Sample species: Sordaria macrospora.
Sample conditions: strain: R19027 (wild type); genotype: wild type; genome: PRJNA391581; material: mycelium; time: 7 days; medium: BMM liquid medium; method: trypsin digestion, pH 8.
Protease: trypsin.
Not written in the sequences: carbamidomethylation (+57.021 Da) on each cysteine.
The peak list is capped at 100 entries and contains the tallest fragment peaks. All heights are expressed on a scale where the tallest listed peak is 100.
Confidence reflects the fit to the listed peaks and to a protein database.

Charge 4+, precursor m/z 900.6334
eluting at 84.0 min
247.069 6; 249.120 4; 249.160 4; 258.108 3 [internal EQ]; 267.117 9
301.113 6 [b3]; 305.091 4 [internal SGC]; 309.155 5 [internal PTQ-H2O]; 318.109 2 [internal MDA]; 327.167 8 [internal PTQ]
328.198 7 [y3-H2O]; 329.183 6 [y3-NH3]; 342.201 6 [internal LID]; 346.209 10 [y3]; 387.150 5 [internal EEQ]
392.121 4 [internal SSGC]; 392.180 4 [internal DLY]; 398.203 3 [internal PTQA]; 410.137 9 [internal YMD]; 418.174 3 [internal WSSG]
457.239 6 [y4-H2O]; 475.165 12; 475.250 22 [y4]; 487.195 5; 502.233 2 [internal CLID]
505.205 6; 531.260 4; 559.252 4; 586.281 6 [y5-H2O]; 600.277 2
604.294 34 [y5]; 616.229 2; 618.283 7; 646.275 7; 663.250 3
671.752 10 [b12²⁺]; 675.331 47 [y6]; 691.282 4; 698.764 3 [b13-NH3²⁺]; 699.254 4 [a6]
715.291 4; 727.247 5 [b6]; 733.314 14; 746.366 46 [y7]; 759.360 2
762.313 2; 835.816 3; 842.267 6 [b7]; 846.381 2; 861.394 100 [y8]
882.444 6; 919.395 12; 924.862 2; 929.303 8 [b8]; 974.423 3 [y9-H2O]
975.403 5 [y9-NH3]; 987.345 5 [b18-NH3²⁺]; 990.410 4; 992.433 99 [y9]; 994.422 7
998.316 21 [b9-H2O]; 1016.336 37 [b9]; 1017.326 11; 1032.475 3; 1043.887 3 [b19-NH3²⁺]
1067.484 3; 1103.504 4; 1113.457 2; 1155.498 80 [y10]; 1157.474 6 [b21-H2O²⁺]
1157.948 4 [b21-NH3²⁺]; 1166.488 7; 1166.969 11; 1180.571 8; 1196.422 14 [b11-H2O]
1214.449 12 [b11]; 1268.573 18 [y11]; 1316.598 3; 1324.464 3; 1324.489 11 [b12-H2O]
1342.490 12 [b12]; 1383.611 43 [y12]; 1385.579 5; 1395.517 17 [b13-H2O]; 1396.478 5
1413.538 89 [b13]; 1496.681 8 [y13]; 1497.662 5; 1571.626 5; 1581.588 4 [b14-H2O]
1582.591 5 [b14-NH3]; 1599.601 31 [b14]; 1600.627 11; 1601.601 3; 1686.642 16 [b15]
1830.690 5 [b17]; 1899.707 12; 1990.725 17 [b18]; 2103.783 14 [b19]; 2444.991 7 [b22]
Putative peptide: NGEECHDSSPTQAWSSGCLIDLYMDAAEEQAK
Confidence: 98%
Mods: only the fixed ones | Formula: C148H223N41O58S3 | Precursor error: +3.4 ppm | Share of listed intensity explained: 80% | Bonds covered: 23 of 31 | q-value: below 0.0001 | From protein: Glycogen debranching enzyme (SMACR_01428, A0A8S8ZXT7) | Observed mass: 3598.504 Da | Order taken from the database: N1-E3, E4-H6, P10-T11, S16-G17, Q30-K32